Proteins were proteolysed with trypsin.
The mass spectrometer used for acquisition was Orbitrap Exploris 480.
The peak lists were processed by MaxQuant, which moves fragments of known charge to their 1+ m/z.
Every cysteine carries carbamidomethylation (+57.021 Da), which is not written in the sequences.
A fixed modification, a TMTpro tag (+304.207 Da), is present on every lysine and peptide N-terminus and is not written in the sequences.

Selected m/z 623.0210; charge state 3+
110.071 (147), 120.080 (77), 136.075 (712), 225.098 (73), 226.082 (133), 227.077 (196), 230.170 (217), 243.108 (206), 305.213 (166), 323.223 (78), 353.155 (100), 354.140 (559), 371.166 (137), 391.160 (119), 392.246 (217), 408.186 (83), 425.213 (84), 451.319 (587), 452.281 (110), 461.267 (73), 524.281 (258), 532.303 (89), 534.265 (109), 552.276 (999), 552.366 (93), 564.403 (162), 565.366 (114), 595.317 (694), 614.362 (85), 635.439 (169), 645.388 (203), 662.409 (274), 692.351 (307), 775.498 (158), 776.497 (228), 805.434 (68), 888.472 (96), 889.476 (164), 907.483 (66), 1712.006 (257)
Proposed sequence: SNADLTYYAIK
Confidence in the match: near certain, 99%
PTMs: only the fixed ones
Monoisotopic mass: 1866.0384 Da
Precursor mass error: +1.5 ppm
Share of listed intensity explained: 29%
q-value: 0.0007
Order not fixed by the main ion series: N2-D4, T6-Y8
Identified fragments: 136.075 Imm-Y | 305.213 intact tag | 392.246 b1 | 451.319 y1 | 564.403 y2 | 635.439 y3 | 692.351 b4 | 805.434 b5 | 888.472 b6-H2O